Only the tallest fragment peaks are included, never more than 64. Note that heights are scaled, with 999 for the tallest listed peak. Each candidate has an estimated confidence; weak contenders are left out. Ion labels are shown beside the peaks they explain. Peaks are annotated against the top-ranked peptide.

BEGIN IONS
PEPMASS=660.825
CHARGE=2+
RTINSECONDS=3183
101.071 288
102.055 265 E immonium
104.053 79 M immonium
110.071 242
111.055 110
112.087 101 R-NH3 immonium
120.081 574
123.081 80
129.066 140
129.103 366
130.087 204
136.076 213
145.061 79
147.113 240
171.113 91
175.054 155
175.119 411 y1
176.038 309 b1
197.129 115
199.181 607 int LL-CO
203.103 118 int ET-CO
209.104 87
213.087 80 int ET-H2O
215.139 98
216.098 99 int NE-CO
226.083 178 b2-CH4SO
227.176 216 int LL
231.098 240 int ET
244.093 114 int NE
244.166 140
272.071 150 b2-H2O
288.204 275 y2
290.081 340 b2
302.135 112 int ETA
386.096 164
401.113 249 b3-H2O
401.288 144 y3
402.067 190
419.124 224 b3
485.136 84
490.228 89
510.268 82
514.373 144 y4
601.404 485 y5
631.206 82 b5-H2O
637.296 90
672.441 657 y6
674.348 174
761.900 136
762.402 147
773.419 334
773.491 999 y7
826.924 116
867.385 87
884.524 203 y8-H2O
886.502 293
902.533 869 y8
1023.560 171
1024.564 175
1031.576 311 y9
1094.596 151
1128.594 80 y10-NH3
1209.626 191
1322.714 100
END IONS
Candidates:
* [Formyl]-M[Oxidation]NEETASLLLR (0.90)
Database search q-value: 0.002 | Residues whose order the peaks leave open: none

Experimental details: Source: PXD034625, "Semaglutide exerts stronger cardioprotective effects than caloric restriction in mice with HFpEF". The sample was sourced from Mus musculus. Aged female mice were fed a high-fat diet with angiotensin II infusion to model HFpEF, then treated with semaglutide, vehicle or pair feeding, and compared with chow controls. Left ventricle and plasma proteomes were measured. The sample: material: blood plasma. Protease for the digest: trypsin. Dissociation method: HCD.